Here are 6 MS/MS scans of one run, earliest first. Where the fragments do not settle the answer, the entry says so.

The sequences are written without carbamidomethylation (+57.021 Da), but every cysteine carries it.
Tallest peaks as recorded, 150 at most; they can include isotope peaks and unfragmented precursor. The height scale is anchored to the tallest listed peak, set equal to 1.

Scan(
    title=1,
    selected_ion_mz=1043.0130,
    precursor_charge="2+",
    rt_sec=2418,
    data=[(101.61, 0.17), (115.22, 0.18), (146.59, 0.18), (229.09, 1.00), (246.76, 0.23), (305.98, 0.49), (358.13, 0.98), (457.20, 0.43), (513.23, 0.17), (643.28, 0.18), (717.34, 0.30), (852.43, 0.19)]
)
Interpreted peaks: 717.34 y6+; 229.09 b2+ +NN; 358.13 b3+ +E; 457.20 b4+ +V; 643.28 b5+ +W; 852.43 b7-NH3+
Peptide: NNEVWLIQKNEPTKENE
Confidence: 90%
Molecular formula: C90H141N25O32 | Calculated monoisotopic mass: 2084.0174 Da | Bonds covered: 5 of 16 | Protein's organism: Homo sapiens

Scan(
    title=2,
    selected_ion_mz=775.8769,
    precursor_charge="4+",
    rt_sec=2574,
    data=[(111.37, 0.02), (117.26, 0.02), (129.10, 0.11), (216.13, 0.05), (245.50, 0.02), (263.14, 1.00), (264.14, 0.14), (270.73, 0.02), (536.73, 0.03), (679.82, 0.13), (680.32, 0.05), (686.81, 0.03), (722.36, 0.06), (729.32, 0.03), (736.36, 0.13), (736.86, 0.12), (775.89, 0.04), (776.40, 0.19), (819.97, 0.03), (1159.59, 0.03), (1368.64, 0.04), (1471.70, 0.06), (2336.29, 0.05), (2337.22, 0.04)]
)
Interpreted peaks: 263.14 y2+ +PF; 216.13 b2+ +SK; 679.82 b13++; 1471.70 b14+ +L; 736.36 b14++; 264.14 y2+ 13C; 680.32 b13++ 13C; 736.86 b14++ 13C
Peptide: SKVVGDRENGSDNLPSSAGSGDKPLSDPAPF
Confidence: 60%

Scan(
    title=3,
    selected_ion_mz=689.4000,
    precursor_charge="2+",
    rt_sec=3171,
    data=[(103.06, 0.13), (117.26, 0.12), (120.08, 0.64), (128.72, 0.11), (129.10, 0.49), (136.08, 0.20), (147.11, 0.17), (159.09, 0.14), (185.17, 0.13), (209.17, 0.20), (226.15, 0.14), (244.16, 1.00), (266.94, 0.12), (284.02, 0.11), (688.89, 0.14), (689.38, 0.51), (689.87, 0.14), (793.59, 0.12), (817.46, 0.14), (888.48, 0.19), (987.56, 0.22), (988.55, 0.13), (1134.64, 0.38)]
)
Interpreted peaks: 147.11 y1+ +K; 244.16 y2+ +P; 817.46 b7+; 888.48 b8+ +A; 987.56 b9+ +V; 1134.64 b10+ +F; 129.10 y1-H2O+; 226.15 y2-H2O+; 120.08 imm(F); 136.08 imm(Y)
Peptide: ARLYDVVAVFPK
Confidence: 90%
Molecular formula: C66H104N16O16 | Calculated monoisotopic mass: 1376.7816 Da | Bonds covered: 5 of 11 | Protein's organism: Homo sapiens

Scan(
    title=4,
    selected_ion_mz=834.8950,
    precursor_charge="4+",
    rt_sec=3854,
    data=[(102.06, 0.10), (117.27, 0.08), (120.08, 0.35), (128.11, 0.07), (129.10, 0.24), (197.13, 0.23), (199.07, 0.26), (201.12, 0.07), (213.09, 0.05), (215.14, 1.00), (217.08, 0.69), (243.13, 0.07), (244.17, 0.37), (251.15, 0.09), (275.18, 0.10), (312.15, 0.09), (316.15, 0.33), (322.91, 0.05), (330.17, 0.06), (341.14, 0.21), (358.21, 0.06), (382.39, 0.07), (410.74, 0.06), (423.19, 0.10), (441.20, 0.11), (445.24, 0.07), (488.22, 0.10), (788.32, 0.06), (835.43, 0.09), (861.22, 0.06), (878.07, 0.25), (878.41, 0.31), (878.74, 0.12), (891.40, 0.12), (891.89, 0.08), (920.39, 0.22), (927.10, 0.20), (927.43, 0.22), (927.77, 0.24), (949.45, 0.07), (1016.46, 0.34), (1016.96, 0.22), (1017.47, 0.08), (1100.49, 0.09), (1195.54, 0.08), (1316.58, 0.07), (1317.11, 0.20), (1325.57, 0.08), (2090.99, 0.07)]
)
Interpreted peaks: 244.17 y2+ +PK; 358.21 y3+ +N; 445.24 y4+ +S; 920.39 y7+ +CWE; 891.40 y15++; 1016.46 y17++ +HL; 878.07 y22+++; 927.10 y23+++ +F; 243.13 b2+ +EI; 330.17 b3+ +S; 129.10 y1-H2O+; 312.15 b3-H2O+; 441.20 b4-H2O+; 102.06 a1+; 215.14 a2+; 199.07 int SE-H2O; 201.12 int IS; 213.09 int PD; 217.08 int SE; 251.15 int IH; 316.15 int SEV; 341.14 int PDQ; 488.22 int FPDQ; 120.08 imm(F); 878.41 y22+++ 13C; 878.74 y22+++ 13C2; 891.89 y15++ 13C; 927.43 y23+++ 13C; 927.77 y23+++ 13C2; 1016.96 y17++ 13C
Peptide: EISEVFPDQFIHLGGDEVEFKCWESNPK
Confidence: 90%
Molecular formula: C151H218N36O48S | Calculated monoisotopic mass: 3335.5445 Da | Bonds covered: 10 of 27 | Protein's organism: Homo sapiens

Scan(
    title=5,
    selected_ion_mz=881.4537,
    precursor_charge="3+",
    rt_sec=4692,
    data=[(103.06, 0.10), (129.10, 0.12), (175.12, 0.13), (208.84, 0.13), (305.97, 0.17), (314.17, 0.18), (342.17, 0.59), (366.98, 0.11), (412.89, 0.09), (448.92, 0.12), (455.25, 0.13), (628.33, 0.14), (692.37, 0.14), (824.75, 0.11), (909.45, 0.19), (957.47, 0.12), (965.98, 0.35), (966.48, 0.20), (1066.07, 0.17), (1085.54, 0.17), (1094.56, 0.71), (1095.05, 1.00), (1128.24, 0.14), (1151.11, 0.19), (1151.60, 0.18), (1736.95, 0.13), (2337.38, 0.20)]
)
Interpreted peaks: 175.12 y1+ +R; 628.33 y11++; 692.37 y12++ +K; 909.45 y16++; 965.98 y17++ +L; 1066.07 y19++ +SI; 1094.56 y20++ +G; 1151.11 y21++ +L; 342.17 b3+ +(+42.01)-ADL; 455.25 b4+ +L; 957.47 y8-NH3+; 1085.54 y20-H2O++; 314.17 a3+; 966.48 y17++ 13C; 1095.05 y20++ 13C
Peptide: (+42.01)-ADLLGSILSSMEKPPSLGDQETRR
Confidence: 90%
Molecular formula: C111H188N32O40S | Calculated monoisotopic mass: 2641.3381 Da | Bonds covered: 8 of 23 | Protein's organism: Homo sapiens

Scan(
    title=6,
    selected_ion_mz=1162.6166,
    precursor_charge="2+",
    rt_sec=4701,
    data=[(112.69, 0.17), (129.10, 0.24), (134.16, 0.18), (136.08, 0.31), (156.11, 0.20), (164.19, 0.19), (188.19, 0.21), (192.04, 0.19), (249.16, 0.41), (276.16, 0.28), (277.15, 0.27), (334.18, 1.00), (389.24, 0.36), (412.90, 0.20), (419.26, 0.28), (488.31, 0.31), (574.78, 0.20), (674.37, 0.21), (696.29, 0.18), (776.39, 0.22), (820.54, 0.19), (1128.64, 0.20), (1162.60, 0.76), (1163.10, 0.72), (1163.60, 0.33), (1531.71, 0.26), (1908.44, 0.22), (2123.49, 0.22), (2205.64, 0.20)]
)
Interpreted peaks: 276.16 y2+ +EK; 389.24 y3+ +L; 488.31 y4+ +V; 674.37 y6+ +AD; 1128.64 y10+; 277.15 b2+ +LY; 334.18 b3+ +G; 776.39 b13++; 249.16 a2+; 1162.60 precursor++; 136.08 imm(Y); 1163.10 precursor++ 13C; 1163.60 precursor++ 13C2
Peptide: LYGIQAFCKDLLEVADVLEK
Confidence: 90%
Molecular formula: C106H170N24O32S | Calculated monoisotopic mass: 2323.2134 Da | Bonds covered: 8 of 19 | Protein's organism: Homo sapiens

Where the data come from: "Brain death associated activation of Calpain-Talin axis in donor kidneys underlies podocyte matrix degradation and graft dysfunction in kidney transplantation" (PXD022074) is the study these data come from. The sample was sourced from Homo sapiens. Experimental condition: run type: fraction series; material: kidney cortex biopsy, pooled; fraction: gel slice 18. Digestion was done with trypsin. Data were collected on Q Exactive HF.